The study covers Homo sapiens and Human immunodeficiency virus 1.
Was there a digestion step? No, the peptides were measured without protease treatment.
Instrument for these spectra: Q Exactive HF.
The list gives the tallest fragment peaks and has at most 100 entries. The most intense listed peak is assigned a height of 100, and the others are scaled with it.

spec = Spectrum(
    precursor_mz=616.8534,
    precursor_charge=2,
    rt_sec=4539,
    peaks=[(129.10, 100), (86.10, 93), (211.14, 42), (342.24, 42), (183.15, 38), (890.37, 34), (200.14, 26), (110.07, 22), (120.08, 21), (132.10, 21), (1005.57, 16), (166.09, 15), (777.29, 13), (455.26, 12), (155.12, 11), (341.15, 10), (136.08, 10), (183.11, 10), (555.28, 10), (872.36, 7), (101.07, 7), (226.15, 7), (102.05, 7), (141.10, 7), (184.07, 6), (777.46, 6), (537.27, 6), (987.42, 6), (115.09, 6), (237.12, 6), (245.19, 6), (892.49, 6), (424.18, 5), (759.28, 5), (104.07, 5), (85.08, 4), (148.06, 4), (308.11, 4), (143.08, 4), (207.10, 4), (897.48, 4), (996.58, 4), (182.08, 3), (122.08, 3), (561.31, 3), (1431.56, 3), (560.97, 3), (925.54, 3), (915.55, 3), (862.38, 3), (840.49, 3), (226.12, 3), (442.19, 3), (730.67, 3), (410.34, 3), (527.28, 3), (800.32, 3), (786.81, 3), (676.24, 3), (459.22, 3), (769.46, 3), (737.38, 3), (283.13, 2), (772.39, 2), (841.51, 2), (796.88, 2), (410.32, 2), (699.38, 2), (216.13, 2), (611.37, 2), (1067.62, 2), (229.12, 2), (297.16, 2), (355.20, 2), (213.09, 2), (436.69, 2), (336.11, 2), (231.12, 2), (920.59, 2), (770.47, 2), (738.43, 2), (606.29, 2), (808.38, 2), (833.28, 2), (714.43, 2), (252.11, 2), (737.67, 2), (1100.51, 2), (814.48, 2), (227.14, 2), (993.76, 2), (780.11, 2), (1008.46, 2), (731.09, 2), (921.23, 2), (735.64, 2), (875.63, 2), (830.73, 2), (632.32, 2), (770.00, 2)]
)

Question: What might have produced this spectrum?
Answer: NILDSRLIAAF (0.95)

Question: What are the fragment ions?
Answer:
| m/z | ion |
|---|---|
| 86.10 | immonium L/I |
| 120.08 | immonium F |
| 166.09 | y1 |
| 200.14 | a2 |
| 237.12 | y2 |
| 699.38 | b6 |
| 777.46 | y7 |
| 892.49 | y8 |
| 925.54 | b8 |
| 996.58 | b9 |
| 1005.57 | y9 |
| 1067.62 | b10 |

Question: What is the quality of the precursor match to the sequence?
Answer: The error is -0.2 ppm, given a calculated m/z of 616.8535.